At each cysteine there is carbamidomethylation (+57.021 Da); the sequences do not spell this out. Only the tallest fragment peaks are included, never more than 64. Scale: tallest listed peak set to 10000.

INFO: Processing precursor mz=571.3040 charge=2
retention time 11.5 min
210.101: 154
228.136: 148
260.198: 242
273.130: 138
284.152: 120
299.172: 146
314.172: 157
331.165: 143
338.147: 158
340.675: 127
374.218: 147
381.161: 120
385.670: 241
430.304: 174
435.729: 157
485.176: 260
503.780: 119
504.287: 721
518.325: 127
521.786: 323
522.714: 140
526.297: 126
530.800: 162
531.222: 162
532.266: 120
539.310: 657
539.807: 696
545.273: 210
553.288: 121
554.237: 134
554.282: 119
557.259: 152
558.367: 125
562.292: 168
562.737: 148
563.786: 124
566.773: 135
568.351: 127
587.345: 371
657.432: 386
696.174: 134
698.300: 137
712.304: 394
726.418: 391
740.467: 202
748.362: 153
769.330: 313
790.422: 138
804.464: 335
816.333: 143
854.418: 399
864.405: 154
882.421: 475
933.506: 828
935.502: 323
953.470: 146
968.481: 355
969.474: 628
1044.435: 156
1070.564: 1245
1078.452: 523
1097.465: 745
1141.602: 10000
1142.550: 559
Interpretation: AHEM(+15.99)VQGLLK [0.99]
Chemical formula: C49H84N14O15S; Calculated monoisotopic mass: 1140.5961 Da; Precursor mass error: -2.3 ppm; Bonds covered: 8 of 9; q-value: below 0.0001; From protein: Glycosyl hydrolase (Amuc_1120, B2UR61); Position in protein: 673-682; Precursor neutral mass: 1140.593 Da; Order not fixed by the main ion series: L9-K10
Fragment matches: y2 260.198, b3 338.147, y4 430.304, b4 485.176, parent-CH4SO(2+) 539.310, parent-CH4SO(2+)+i 539.807, y5 558.367, parent-H2O(2+) 562.292, y6 657.432, b6 712.304, y7-CH4SO 740.467, b7 769.330, y7 804.464, a8 854.418, b8-H2O 864.405, b8 882.421, y8 933.506, y9 1070.564, parent 1141.602

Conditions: The sample was prepared from Akkermansia muciniphila ATCC BAA-835. The sample: strain: ATCC BAA-835; treatment: monoculture; medium: BHI base medium; material: cell pellet; time: 24 h. Protein cleavage by trypsin. The data come from timsTOF Pro.